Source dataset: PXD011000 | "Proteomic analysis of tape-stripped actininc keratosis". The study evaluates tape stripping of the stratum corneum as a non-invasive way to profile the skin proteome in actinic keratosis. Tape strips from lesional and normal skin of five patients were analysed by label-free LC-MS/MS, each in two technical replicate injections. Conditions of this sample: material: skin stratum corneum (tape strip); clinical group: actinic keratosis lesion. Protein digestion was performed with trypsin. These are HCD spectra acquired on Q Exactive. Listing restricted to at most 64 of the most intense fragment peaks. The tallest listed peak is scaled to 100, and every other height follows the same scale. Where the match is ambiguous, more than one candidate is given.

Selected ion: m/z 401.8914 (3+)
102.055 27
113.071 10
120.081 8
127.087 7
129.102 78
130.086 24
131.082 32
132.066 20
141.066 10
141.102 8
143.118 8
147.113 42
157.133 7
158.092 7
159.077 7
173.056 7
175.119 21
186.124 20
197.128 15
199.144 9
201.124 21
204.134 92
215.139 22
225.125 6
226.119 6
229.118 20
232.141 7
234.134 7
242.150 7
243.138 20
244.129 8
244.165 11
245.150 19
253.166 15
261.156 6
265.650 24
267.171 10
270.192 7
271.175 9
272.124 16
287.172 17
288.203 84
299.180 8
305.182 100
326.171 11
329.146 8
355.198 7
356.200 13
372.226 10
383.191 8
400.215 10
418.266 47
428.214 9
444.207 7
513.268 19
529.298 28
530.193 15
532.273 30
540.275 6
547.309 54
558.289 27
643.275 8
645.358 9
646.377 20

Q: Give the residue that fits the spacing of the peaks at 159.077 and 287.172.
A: Observed difference: 128.095. Matching residue: lysine (K). Residue mass: 128.095.

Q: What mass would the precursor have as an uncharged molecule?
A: 1202.652 Da = 3 × (m/z − 1.00728).

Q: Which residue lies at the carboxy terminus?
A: Lysine, written K.

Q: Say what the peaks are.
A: y3+ (305.18), y2+ (204.13), y1-H2O+ (129.10), y5+ (547.31), y4+ (418.27), y1+ (147.11), a1+ (131.08), y5-H2O+ (529.30), b5+ (558.29), imm E (102.06), y1-NH3+ (130.09), int. IT (215.14), y4-NH3++ (201.12), y6+ (646.38), int. VE (229.12), y2-H2O+ (186.12), b2+ (287.17), int. DGV (272.12), int. IT-H2O (197.13), int. VV (199.14), int. KD (244.13), b1+ (159.08), int. DG (173.06), b5-H2O+ (540.28)

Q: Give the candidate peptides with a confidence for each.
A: (+57.02)-TKDGVVEITGK (very likely, 85%)